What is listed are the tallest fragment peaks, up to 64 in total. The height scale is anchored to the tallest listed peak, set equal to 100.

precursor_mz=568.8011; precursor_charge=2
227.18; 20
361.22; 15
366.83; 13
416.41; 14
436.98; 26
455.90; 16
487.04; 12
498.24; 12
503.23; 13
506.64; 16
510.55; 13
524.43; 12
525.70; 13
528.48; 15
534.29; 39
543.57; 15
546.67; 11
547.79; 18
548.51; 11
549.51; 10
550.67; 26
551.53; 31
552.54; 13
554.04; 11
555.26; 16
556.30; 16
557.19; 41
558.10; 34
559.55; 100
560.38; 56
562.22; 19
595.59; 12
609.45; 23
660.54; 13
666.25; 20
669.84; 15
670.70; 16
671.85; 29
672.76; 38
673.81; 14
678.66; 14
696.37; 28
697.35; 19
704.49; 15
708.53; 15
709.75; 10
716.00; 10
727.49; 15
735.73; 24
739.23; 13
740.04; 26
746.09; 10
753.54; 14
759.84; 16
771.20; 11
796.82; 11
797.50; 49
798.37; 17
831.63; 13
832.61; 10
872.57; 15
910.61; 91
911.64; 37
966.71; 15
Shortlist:
1. LIITSGDFDR (95%)
Molecular formula: C50H81N13O17
Matched intensity: 29%
Bond coverage: 4 of 9
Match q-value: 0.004
Order not fixed by the main ion series: G6-R10
Fragment matches: parent-18^2 (559.55), y8 (910.61), y7 (797.50), y8 isotope (911.64), y6 (696.37), y5 (609.45), b2 (227.18), y7 isotope (798.37), y8^2 (455.90), b5 (528.48)

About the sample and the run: organism=Selaginella moellendorffii. The sample: run type: fraction series; material: green tissue; extract: native protein extract, size exclusion chromatography; fraction: SEC fraction 04. The protein sample was treated with trypsin for digestion. MS/MS acquired on Orbitrap Fusion Lumos. Fragment m/z values are accurate only to about 0.5.